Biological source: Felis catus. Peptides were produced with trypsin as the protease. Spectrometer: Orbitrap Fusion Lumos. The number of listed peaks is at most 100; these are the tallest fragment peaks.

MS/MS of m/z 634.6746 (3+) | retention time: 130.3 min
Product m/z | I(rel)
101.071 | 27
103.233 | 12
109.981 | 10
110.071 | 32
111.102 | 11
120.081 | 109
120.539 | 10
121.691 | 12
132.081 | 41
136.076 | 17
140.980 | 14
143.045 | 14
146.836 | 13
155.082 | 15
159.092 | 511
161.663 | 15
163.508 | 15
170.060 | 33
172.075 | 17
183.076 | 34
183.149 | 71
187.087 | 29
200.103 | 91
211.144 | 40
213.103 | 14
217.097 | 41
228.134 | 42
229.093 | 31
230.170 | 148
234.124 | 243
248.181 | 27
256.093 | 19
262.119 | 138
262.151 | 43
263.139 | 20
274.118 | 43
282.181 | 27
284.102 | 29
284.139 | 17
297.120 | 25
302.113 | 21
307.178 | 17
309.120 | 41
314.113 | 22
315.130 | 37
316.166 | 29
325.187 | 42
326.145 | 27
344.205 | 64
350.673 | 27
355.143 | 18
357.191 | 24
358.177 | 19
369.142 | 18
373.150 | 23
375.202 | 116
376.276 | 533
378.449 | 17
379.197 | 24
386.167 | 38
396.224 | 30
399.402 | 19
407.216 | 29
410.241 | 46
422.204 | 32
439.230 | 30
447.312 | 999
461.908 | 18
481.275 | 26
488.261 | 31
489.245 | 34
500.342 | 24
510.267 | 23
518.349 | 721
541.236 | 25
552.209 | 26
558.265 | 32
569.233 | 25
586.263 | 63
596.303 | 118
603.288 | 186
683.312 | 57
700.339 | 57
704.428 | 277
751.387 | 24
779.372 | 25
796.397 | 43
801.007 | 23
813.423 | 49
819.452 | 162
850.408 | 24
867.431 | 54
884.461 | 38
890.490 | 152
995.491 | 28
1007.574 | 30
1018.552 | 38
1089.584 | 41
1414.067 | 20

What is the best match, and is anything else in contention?
#1 NFINNPLAQADWAAK(tmt) [99%]

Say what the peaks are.
101.07 → immonium Q
120.08 → immonium F
159.09 → immonium W
183.15 → int PL-CO
200.10 → int AQ
211.14 → int PL
228.13 → int IN
229.09 → int NN
230.17 → cleaved tag
234.12 → a2
262.12 → b2
274.12 → int DW-CO
282.18 → int PLA
302.11 → int DW
315.13 → int QAD
325.19 → int NPL
326.15 → int NNP
344.21 → y4-NH3(2+)
357.19 → b3-H2O
358.18 → b3-NH3
373.15 → int ADW
375.20 → b3
376.28 → y1
386.17 → int AQAD
396.22 → int NPLA
410.24 → int PLAQ
439.23 → int INNP
447.31 → y2
481.28 → int PLAQA
489.25 → b4
500.34 → y3-H2O
518.35 → y3
586.26 → b5-NH3
596.30 → int PLAQAD
603.29 → b5
683.31 → b6-NH3
700.34 → b6
704.43 → y4
796.40 → b7-NH3
813.42 → b7
819.45 → y5
867.43 → b8-NH3
884.46 → b8
890.49 → y6
995.49 → b9-NH3
1018.55 → y7
1089.58 → y8

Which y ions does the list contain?
y1, y2, y3, y4, y5, y6, y7 and y8.

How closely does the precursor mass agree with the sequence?
The theoretical value, m/z 634.6739, yields a relative error of +1.1 ppm.

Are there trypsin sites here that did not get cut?
None.

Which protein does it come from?
Myosin-9 (MYH9, A0ABI7YXZ1), residues 15 to 29.